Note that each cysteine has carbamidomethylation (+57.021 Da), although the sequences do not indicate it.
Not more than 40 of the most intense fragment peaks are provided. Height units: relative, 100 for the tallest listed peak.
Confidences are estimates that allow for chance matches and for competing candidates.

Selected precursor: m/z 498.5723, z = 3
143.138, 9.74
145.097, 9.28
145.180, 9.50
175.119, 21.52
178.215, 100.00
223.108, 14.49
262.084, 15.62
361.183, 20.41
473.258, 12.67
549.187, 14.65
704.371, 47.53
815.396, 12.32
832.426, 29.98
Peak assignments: y_1 at 175.119; y_3 at 361.183; y_5 at 704.371; y_6 at 832.426; y_7^2 at 473.258; b_2 at 262.084; y_6-NH3 at 815.396
Match: TCATDLQTK(gg)ADR - near certain
Modified residues: a diglycine remnant of ubiquitin on K9
Formula: C58H100N20O24S
Error: +0.7 ppm
Backbone bonds with an ion: 6 of 11
Protein's organism: Homo sapiens
Neutral mass: 1492.695 Da

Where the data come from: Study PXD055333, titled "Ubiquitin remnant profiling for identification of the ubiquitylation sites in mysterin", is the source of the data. The analysed material came from Homo sapiens. Sample details: strain: HEK293T; material: cells; genotype: mysterin ATPase mutant (K2426A/K2775A) overexpression; extract: K-ε-GG ubiquitin remnant peptide enrichment. Cleavage enzyme: trypsin. Acquisition details: instrument Orbitrap Fusion Lumos, fragmentation HCD.